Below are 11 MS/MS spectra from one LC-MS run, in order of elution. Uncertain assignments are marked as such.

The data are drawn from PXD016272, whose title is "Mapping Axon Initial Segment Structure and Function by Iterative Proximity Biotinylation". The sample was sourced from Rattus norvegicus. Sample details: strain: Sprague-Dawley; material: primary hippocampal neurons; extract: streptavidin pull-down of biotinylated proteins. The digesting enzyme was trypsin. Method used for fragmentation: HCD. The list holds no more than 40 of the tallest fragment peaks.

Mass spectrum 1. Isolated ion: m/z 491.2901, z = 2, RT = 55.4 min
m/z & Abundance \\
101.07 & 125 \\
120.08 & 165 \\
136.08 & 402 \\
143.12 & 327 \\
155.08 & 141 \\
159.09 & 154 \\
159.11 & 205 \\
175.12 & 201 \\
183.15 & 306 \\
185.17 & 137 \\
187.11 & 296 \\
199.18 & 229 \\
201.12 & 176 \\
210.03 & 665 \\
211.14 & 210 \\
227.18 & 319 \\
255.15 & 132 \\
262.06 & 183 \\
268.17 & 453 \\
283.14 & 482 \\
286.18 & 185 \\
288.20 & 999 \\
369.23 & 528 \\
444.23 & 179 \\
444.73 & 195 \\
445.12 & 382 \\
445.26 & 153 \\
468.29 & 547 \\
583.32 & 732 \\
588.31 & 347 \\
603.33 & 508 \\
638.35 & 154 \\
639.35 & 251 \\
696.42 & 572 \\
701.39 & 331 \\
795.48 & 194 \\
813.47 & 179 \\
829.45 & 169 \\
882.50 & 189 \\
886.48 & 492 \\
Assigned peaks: y5 at 583.32, y4 at 468.29, y3 at 369.23, b3-H2O at 268.17, b2 at 187.11, a2 at 159.11, y1 at 175.12, y7 at 795.48, y8 at 882.50, b3 at 286.18, y2-NH3 at 255.15
Sequence: VSVLDVPPR
Confidence: high
Calculated mass: 980.5655 Da
Share of listed intensity explained: 29%
Backbone bonds with an ion: 7 of 8

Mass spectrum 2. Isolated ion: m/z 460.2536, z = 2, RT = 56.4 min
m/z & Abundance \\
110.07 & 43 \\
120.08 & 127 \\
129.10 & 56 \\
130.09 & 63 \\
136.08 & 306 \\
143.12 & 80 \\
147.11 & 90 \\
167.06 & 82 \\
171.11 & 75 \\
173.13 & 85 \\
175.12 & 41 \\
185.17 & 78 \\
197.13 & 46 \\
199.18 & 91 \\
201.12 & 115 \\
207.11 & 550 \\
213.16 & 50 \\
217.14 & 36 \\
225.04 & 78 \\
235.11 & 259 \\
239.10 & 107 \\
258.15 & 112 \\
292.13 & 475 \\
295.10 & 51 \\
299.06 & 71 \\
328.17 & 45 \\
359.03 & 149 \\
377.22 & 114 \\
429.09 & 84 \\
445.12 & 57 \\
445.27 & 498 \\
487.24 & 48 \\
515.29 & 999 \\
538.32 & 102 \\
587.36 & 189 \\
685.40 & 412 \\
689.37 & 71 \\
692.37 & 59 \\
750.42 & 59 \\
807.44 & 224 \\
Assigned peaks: none made
Sequence: not identified

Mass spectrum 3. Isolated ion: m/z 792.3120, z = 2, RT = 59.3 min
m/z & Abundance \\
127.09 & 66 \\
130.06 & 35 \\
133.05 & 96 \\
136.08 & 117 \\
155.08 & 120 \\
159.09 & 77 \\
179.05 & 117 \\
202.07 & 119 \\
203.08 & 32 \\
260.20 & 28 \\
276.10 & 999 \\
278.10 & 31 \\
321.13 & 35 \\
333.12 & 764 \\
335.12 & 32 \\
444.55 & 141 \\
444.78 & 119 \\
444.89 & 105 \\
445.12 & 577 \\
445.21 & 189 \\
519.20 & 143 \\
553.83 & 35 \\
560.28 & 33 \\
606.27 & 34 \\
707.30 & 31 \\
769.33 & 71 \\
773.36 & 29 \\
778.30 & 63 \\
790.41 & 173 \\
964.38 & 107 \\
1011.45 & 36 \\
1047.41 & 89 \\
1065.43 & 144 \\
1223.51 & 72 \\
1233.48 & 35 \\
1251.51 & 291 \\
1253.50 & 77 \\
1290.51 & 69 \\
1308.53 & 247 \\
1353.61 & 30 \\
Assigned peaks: y2 at 276.10, y3 at 333.12, b10 at 1251.51, b11 at 1308.53, b9 at 1065.43, y4 at 519.20, internal GP at 155.08, y1 at 179.05, b8 at 964.38, b9-H2O at 1047.41, imm. W at 159.09, a10 at 1223.51, b11-H2O at 1290.51, internal GP-CO at 127.09, b7 at 778.30
Sequence: KGSEC(cam)SEWTWGPC(cam)
Confidence: fairly high
Calculated mass: 1582.6181 Da
Share of listed intensity explained: 60%
Backbone bonds with an ion: 6 of 12

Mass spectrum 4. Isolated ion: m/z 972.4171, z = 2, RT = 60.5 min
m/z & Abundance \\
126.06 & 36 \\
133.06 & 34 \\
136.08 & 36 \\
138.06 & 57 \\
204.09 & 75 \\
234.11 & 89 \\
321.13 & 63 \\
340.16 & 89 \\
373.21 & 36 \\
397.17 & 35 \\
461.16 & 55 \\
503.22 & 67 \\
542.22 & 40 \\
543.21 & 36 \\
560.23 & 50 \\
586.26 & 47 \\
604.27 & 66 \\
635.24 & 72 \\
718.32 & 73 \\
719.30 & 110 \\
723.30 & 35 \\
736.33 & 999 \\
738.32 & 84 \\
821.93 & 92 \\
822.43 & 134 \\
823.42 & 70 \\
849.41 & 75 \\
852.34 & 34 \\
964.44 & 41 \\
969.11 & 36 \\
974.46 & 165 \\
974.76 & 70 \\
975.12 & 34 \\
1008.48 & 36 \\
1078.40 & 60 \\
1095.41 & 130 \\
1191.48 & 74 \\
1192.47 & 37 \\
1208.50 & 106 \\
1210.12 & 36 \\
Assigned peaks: y7 at 736.33, b10 at 1095.41, y7-NH3 at 719.30, b11 at 1208.50, internal PGGQ at 340.16, y2 at 234.11, y8 at 849.41, b11-NH3 at 1191.48, y7-H2O at 718.32, internal PGGQY at 503.22, internal PGGQYT at 604.27, b10-NH3 at 1078.40, b5 at 461.16, b6 at 560.23, b6-H2O at 542.22, b6-NH3 at 543.21, imm. Y at 136.08, b7 at 723.30, y3 at 397.17, b8 at 852.34, y1 at 133.06
Sequence: SGNSDVYENEIPGGQYTN
Confidence: high
Calculated mass: 1942.8181 Da
Share of listed intensity explained: 65%
Backbone bonds with an ion: 9 of 17

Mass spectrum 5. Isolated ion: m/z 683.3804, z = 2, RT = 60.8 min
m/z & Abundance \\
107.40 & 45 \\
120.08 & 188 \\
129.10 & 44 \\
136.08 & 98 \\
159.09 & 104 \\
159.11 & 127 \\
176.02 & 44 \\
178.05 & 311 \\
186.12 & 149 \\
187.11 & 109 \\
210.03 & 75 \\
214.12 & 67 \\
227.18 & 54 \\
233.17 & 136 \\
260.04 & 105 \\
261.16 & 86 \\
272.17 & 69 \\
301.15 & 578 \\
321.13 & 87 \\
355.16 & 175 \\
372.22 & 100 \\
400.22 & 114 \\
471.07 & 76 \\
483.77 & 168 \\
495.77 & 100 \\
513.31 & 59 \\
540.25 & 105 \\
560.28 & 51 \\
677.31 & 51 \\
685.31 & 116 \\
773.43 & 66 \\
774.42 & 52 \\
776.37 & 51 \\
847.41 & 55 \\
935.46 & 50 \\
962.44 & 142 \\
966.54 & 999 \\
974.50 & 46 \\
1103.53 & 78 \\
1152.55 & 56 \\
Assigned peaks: y9 at 966.54, b3 at 301.15, y9++ at 483.77, internal VN-CO at 186.12, a2 at 159.11, b4 at 400.22, b2 at 187.11, a4 at 372.22, y2 at 272.17, internal VN at 214.12, y5 at 513.31
Sequence: SVNVPENLGALPR
Confidence: medium

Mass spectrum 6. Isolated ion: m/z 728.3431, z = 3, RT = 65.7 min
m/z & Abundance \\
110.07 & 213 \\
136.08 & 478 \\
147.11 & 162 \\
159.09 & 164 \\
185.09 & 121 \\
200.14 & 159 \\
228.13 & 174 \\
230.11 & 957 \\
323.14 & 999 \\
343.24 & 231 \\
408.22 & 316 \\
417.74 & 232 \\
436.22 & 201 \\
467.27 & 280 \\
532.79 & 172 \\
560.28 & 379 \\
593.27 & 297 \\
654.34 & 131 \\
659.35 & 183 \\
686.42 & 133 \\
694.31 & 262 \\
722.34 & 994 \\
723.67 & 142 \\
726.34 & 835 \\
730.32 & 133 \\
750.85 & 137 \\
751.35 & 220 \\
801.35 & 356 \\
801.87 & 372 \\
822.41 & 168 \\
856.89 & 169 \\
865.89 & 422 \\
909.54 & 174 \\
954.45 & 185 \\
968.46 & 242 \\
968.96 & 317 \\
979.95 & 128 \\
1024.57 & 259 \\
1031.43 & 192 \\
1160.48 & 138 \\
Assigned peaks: b3-NH3 at 323.14, precursor-H2O+++ at 722.34, y2 at 230.11, y14++ at 865.89, b16-NH3++ at 968.96, y5 at 593.27, y11++ at 694.31, b16-H2O++ at 968.46, y12++ isotope at 751.35, imm. H at 110.07, b4-NH3 at 436.22, y8 at 1031.43, internal NL at 228.13, y14-H2O++ at 856.89, imm. W at 159.09, internal NL-CO at 200.14, y9 at 1160.48, y12++ at 750.85, y6 at 730.32
Sequence: QPNLETINLEWDHPEHPN
Confidence: fairly high
Calculated mass: 2182.0079 Da
Share of listed intensity explained: 54%
Backbone bonds with an ion: 8 of 17

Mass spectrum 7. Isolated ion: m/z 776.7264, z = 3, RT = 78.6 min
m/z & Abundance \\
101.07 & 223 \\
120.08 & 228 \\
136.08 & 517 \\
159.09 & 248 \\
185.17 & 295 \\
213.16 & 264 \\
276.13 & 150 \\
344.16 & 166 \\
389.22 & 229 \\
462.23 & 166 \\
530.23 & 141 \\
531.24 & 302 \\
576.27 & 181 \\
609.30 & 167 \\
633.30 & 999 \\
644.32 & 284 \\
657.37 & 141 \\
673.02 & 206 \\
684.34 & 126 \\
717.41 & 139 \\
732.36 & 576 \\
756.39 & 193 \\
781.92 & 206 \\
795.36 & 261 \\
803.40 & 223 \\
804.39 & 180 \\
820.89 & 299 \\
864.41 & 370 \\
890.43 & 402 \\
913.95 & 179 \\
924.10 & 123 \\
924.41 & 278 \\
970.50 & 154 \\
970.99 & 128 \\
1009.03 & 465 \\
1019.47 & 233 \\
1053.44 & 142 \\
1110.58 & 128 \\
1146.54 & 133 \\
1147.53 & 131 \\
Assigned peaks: b15++ at 864.41, y14++ at 820.89, imm. W at 159.09, b3 at 389.22, imm. F at 120.08, imm. Q at 101.07, y16++ at 913.95
Sequence: LFQLVSPWTC(cam)GAHTEILAER
Confidence: low

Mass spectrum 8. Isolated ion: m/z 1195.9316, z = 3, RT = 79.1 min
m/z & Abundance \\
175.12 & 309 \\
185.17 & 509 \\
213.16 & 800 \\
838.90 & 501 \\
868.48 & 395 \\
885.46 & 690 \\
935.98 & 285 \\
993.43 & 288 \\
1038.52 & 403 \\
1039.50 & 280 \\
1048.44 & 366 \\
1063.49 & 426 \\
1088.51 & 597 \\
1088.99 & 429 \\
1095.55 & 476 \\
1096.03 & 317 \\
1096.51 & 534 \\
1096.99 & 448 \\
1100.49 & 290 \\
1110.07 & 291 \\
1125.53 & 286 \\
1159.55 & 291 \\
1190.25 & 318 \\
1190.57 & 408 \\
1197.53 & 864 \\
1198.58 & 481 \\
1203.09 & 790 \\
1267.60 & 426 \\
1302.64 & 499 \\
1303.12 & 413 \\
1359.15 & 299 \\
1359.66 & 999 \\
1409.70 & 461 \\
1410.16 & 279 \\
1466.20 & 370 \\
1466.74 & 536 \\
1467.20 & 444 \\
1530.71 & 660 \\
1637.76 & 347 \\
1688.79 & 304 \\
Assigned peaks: y24++ at 1359.66, b2 at 213.16, y21++ at 1203.09, y15++ at 885.46, a2 at 185.17, y23++ at 1302.64, y19++ at 1095.55, b9 at 868.48, y26++ at 1466.20, y30++ at 1637.76, precursor-NH3+++ at 1190.25, y1 at 175.12, y20++ at 1159.55, y16++ at 935.98
Sequence: VLVTNGANVNAQSQN(deam)GFTPLYMAAQENHLEVVR
Confidence: medium

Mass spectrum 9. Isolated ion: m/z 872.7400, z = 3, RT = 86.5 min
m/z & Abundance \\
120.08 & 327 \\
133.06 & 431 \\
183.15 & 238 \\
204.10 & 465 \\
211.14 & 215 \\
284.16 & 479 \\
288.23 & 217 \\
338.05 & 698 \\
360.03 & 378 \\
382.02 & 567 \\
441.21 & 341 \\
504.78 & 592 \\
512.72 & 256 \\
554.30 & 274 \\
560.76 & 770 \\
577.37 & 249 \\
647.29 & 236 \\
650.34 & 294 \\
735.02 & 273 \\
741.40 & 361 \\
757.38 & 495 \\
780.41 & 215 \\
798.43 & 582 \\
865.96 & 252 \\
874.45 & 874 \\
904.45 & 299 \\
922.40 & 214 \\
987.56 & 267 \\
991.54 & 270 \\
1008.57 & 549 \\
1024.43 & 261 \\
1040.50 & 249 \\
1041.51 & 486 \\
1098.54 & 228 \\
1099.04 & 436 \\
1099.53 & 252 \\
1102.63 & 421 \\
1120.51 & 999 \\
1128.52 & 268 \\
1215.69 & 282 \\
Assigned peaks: y7 at 757.38, y2 at 204.10, y1 at 133.06, imm. F at 120.08, y8 at 904.45, b9 at 1024.43
Sequence: EM(ox)AQYASNITSVLC(cam)QFPSQQIAN
Confidence: low

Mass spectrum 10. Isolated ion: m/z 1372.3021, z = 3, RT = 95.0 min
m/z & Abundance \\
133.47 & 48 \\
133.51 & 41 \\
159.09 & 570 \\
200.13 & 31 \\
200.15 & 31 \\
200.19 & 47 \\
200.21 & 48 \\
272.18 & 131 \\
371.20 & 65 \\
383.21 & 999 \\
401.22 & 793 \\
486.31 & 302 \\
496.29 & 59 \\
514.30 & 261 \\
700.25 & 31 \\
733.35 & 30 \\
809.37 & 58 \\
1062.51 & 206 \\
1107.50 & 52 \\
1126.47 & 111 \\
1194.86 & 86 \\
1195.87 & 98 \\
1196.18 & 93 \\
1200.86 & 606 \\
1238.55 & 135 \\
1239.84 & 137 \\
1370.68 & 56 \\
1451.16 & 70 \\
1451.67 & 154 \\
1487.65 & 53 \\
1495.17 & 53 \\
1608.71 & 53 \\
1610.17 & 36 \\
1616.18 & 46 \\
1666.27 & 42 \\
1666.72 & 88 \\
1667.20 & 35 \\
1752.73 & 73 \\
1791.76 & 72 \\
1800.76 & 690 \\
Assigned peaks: b3-H2O at 383.21, b3 at 401.22, imm. W at 159.09, a4 at 486.31, b4 at 514.30, y9 at 1062.51, y24++ at 1451.67, y20++ at 1238.55, y28++ at 1666.72, y30++ at 1752.73, y3 at 371.20, b4-H2O at 496.29, y6 at 809.37, y25++ at 1495.17, y18++ at 1107.50, y12++ at 733.35
Sequence: LTWIPGDDNNSPITDYVVQ(deam)FEEDQFQPGVWHDHSK
Confidence: low
Also possible: LTWIPGDDNNSPITDYVVQFEEDQFQPGVWHDHSK as its M+1 isotope - very low; LTWIPGDDNNSPITDYVVQFEEDQ(deam)FQPGVWHDHSK - very low; LTWIPGDDNNSPITDYVVQFEEDQFQ(deam)PGVWHDHSK - very low
Deamidation and a 13C precursor both add about 1 Da.

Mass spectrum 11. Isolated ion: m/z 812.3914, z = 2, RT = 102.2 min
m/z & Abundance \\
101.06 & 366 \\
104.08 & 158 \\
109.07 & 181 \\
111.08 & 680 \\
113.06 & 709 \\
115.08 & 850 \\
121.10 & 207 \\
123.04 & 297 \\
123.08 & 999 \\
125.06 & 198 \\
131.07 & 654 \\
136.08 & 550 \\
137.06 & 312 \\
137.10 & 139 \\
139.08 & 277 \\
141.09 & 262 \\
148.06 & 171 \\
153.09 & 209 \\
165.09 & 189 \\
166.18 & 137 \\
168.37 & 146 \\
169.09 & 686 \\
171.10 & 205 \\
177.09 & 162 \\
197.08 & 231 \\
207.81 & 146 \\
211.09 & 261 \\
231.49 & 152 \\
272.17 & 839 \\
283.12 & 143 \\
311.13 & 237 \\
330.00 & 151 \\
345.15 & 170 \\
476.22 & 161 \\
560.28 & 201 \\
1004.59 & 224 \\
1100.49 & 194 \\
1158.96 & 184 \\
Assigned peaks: none made
Sequence: no peptide assigned